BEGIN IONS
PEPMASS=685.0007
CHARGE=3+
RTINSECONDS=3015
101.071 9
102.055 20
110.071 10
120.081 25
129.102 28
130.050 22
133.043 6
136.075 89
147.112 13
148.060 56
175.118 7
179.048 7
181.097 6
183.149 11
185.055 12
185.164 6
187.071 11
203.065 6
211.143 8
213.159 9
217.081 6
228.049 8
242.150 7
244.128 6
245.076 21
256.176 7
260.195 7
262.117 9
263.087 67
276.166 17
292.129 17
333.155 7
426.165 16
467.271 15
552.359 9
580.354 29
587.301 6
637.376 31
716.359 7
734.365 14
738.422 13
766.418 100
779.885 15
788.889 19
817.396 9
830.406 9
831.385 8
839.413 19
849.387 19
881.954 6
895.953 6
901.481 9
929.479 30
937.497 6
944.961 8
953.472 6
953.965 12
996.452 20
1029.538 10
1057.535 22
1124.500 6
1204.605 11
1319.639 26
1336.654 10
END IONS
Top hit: RVGPGLGEYQFDKETLDE (0.99)
PTMs: none | Formula: C90H137N23O32 | Precursor error: +0.1 ppm | Explained intensity: 74% | Backbone bonds with an ion: 13 of 17 | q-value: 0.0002 | Order not fixed by the main ion series: R1-V2, G3-G5, K13-E14
Labelled peaks:
- Q immonium, 101.071
- E immonium, 102.055
- b2-NH3 2+, 120.081
- y1-H2O, 130.050
- Y immonium, 136.075
- y1, 148.060
- internal GE, 187.071
- internal DK, 244.128
- y2-H2O, 245.076
- b2, 256.176
- y2, 263.087
- internal YQ, 292.129
- b5, 467.271
- a6, 552.359
- b6, 580.354
- b7, 637.376
- a8, 738.422
- b8, 766.418
- b14-H2O 2+, 779.885
- b14 2+, 788.889
- b15-H2O 2+, 830.406
- b15 2+, 839.413
- y7, 849.387
- b16 2+, 895.953
- a9, 901.481
- b9, 929.479
- b17-NH3 2+, 944.961
- b17 2+, 953.472
- b17 2+ isotope, 953.965
- y8, 996.452
- a10, 1029.538
- b10, 1057.535
- y9, 1124.500
- b11, 1204.605
- b12, 1319.639

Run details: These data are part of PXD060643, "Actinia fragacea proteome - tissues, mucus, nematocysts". The sample was prepared from Actinia fragacea. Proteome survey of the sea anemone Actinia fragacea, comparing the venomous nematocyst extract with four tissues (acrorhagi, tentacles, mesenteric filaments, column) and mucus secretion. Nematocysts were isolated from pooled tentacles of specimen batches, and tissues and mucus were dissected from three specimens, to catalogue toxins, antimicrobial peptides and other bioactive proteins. Recorded for this sample: material: nematocysts; extract: SDT buffer protein extract, trypsin digest. The sample was digested using trypsin. The instrument in this experiment was Q Exactive HF.